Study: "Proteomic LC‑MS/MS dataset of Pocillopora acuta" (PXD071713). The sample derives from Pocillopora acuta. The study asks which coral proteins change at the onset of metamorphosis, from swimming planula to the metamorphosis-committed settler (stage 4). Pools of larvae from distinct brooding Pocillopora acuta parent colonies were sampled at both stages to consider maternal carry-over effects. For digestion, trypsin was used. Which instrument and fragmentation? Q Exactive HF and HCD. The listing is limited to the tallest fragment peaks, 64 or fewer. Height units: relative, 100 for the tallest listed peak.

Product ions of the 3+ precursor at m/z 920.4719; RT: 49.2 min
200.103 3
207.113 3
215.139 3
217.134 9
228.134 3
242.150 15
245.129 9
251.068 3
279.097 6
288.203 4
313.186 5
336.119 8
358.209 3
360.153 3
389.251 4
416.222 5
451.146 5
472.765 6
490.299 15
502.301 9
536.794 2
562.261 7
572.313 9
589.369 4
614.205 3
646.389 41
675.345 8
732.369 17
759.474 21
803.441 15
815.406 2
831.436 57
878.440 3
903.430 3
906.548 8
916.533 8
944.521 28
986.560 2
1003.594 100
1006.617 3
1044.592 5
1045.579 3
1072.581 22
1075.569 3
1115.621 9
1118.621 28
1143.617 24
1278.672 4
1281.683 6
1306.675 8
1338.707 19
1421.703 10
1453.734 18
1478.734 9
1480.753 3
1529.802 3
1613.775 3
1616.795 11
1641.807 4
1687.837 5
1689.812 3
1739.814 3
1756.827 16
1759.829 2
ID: REFELGVLQAYDGYDPFLGVTTLR
P(correct): 99%
Modified residues: none | Formula: C127H191N31O38 | Error: -1.0 ppm | Share of listed intensity explained: 90% | Bond coverage: 19 of 23 | Order not fixed by the main ion series: R1-E4, L23-R24
Annotated peaks:
ion	m/z
y9	1003.594
b7	831.436
y6	646.389
y10	1118.621
b8	944.521
b10	1143.617
b9	1072.581
y7	759.474
y12	1338.707
y13	1453.734
b6	732.369
b15	1756.827
y4	490.299
internal LQ	242.150
a7	803.441
y14	1616.795
b12	1421.703
a10	1115.621
internal PF	245.129
internal PF-CO	217.134
y9++	502.301
b10++	572.313
b13	1478.734
internal YDG	336.119
b11	1306.675
y8	906.548
b5	675.345
b4	562.261
b8++	472.765
y11	1281.683
internal YD	279.097
y15	1687.837
internal DGYD	451.146
internal LQA	313.186
b7++	416.222
y5	589.369
y3	389.251
y2	288.203
internal DPF	360.153
internal QA	200.103
internal TL	215.139
y9-NH3	986.560
b9++	536.794